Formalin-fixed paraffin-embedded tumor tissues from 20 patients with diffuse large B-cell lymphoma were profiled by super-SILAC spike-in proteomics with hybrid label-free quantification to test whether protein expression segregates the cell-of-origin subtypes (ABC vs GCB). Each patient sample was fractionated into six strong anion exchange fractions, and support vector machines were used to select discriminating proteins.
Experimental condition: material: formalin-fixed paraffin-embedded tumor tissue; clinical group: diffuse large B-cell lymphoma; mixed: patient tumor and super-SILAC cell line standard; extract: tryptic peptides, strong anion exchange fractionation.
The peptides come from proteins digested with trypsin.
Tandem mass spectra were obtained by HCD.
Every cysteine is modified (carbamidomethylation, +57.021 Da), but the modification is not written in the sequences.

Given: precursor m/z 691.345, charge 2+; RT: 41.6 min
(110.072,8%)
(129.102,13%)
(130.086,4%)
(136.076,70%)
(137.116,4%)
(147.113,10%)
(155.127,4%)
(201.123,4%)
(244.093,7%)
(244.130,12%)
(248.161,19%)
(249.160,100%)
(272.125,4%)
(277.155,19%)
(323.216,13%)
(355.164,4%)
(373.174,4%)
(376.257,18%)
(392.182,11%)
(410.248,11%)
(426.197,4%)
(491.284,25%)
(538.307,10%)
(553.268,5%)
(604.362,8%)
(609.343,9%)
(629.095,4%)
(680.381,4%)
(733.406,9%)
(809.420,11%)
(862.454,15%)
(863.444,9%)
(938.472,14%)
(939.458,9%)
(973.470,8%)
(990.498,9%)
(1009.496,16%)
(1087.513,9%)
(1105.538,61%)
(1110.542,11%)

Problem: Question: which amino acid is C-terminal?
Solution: The residue is lysine (K).

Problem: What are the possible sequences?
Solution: YIDQEELN[Deamidated]KTK (confident, 99%)

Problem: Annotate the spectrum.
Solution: y1-18 = 129.102, y1-17 = 130.086, Y immonium = 136.076, y1 = 147.113, int(DQ) = 244.093, int(N[Deamidated]K) = 244.130, y2 = 248.161, a2 = 249.160, b2 = 277.155, y3 = 376.257, b3 = 392.182, y4 = 491.284, y9(2+) = 553.268, y5 = 604.362, y6 = 733.406, y7 = 862.454, y8-17 = 973.470, y8 = 990.498, y9-18 = 1087.513, y9 = 1105.538

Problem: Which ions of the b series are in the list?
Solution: b2 and b3.

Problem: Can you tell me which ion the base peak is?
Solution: At m/z 249.160 the ion is a2, which denotes the first 2 residues (YI), charge 1+, minus CO.

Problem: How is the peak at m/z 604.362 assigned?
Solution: m/z 604.362 = y5; the last 5 residues (LNKTK), charge 1+.